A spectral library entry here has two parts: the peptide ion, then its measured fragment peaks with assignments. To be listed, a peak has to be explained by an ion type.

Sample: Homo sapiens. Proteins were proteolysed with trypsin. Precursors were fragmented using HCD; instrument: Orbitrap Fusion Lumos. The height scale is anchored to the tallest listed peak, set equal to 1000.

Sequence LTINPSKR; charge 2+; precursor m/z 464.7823
175.119:327 [y1] 187.144:477 [a2] 197.128:185 [b2-H2O] 215.139:451 [b2]
228.134:186 [internal IN] 301.174:101 [y5++] 310.212:160 [b3-H2O] 357.716:213 [y6++]
408.240:387 [y7++] 455.776:104 [p-H2O++] 487.298:1000 [y4] 584.314:99 [y5-NH3]
601.340:887 [y5] 697.397:86 [y6-NH3] 714.424:918 [y6] 815.471:302 [y7]
Assignment confidence: 0.99

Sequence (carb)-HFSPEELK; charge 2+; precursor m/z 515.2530
110.071:648 [Imm-H] 120.081:203 [Imm-F] 129.102:487 [y1-H2O] 130.086:187 [y1-NH3]
147.113:361 [y1] 153.077:408 [a1] 181.072:472 [b1] 260.197:403 [y2]
328.140:171 [b2] 356.145:278 [internal PEE] 506.740:741 [p-NH3++] 615.334:742 [y5]
702.366:696 [y6] 849.434:1000 [y7]
Assignment confidence: 0.90

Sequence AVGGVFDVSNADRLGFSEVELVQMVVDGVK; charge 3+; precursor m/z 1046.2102
171.113:227 [b2] 214.118:251 [internal VGG] 228.134:149 [b3] 257.161:177 [a4]
285.156:1000 [b4] 303.202:748 [y3] 356.229:618 [a5] 384.224:394 [b5]
418.229:383 [y4] 517.298:389 [y5] 616.366:277 [y6] 646.319:201 [b7]
747.406:421 [y7] 858.439:175 [y8-NH3] 875.465:650 [y8] 974.533:663 [y9]
1087.617:440 [y10] 1196.611:416 [y22++] 1216.659:570 [y11] 1246.145:190 [y23++]
1303.659:208 [y24++] 1315.727:251 [y12] 1368.688:165 [y25-NH3++] 1377.193:324 [y25++]
Assignment confidence: 0.90

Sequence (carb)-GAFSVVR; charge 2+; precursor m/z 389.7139
101.035:126 [b1] 120.081:692 [Imm-F] 172.072:114 [b2] 175.119:1000 [y1]
373.256:217 [y3] 460.287:946 [y4] 607.355:553 [y5]
Assignment confidence: 0.85